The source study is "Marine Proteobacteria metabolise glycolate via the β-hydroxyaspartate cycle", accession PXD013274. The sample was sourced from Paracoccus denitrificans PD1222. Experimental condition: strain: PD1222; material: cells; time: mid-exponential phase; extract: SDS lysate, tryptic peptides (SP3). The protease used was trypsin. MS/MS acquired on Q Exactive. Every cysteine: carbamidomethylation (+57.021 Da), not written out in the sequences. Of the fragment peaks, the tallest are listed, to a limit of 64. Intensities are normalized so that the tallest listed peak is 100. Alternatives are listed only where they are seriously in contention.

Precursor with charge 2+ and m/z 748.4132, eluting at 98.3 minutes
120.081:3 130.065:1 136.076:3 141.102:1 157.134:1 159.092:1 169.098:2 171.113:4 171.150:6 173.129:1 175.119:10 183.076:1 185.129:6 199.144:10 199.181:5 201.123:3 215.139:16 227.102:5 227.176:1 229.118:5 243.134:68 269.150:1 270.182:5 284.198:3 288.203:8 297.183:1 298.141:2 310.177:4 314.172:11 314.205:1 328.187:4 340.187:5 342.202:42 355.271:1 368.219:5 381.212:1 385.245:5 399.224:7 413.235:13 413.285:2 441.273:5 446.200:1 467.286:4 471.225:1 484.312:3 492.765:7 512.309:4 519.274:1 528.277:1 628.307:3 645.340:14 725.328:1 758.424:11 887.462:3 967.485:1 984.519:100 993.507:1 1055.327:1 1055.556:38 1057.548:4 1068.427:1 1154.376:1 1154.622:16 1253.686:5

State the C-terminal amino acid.
Arginine (R).

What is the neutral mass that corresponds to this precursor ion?
From (m/z − 1.00728) × 2 we get 1494.812 Da.

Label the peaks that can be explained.
y1 at 175.119, y2 at 288.203, y5 at 645.340, y6 at 758.424, y7 at 887.462, y8 at 984.519, y8 2+ at 492.765, y9 at 1055.556, y9 2+ at 528.277, y10 at 1154.622, y11 at 1253.686, b2 at 243.134, b3 at 342.202, b4 at 441.273, b5 at 512.309, y5-NH3 at 628.307, y8-NH3 at 967.485, y9-H2O 2+ at 519.274, a2 at 215.139, a3 at 314.205, a5 at 484.312, int(AP-CO) at 141.102, int(AP) at 169.098, int(VA) at 171.113, int(VV-CO) at 171.150, int(VV) at 199.144, int(EV-CO) at 201.123, int(PE) at 227.102, int(EV) at 229.118, int(VVA) at 270.182, int(APE) at 298.141, int(EVV-H2O) at 310.177, int(EVV) at 328.187, int(PEL) at 340.187, int(EVVA) at 399.224, int(ELPM) at 471.225

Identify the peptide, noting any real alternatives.
LEVVAPELPMEIR - 0.99

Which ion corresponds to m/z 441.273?
The signal at m/z 441.273 is annotated b4: the first 4 residues (LEVV), charge 1+.

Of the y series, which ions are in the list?
y1, y2, y5, y6, y7, y8, y9, y10 and y11.

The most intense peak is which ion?
Identity of m/z 984.519: y8 - the last 8 residues (PELPMEIR), charge 1+.